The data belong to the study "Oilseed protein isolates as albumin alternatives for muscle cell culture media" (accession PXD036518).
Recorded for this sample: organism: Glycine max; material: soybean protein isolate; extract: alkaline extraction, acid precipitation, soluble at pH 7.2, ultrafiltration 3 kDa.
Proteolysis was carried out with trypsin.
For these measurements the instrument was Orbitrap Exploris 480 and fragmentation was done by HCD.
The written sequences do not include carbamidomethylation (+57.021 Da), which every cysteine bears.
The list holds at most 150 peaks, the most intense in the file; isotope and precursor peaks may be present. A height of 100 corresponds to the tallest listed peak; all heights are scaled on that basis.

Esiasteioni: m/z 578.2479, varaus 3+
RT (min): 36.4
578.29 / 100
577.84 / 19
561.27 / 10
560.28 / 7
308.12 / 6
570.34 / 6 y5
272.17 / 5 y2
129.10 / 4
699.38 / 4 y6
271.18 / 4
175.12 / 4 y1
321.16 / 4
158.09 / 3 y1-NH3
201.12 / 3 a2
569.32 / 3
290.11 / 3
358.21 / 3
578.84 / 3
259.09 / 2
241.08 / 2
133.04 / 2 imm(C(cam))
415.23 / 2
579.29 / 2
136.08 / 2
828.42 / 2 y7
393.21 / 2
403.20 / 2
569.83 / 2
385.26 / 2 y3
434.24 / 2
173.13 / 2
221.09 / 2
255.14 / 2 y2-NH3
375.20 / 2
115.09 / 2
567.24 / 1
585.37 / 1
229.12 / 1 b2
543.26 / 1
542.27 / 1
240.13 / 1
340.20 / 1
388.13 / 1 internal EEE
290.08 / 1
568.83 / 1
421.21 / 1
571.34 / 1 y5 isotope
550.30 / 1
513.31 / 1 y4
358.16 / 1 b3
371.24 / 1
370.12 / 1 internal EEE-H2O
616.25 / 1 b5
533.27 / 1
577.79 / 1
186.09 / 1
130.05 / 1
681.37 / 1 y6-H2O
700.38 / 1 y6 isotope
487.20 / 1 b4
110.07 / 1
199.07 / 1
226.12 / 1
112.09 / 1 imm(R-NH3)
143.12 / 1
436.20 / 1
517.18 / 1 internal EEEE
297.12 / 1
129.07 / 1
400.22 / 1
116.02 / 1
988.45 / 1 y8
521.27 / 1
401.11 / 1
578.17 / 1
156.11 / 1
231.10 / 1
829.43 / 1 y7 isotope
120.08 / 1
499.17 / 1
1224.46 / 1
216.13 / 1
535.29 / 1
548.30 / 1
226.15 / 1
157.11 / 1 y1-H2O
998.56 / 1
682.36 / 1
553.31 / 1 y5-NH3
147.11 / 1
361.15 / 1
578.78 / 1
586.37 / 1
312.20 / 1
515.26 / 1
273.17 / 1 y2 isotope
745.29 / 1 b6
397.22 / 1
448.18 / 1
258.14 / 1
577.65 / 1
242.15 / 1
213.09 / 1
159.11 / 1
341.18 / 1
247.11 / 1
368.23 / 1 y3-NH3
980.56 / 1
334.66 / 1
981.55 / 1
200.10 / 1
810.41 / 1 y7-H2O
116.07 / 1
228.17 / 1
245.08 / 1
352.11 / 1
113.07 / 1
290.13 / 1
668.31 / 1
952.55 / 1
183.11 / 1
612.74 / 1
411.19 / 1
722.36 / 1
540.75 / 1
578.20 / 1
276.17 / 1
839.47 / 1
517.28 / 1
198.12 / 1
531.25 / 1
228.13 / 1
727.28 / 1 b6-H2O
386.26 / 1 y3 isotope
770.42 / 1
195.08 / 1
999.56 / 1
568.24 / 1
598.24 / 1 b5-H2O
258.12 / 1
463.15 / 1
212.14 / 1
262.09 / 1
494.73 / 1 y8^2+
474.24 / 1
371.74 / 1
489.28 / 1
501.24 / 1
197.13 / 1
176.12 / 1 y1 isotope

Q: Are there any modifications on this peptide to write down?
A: No modification to report.

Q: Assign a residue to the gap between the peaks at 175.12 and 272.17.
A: Taking the difference yields 97.05, in agreement with proline (P), residue mass 97.05.

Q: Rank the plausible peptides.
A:
#1 VEEEEECEEGQIPR 99%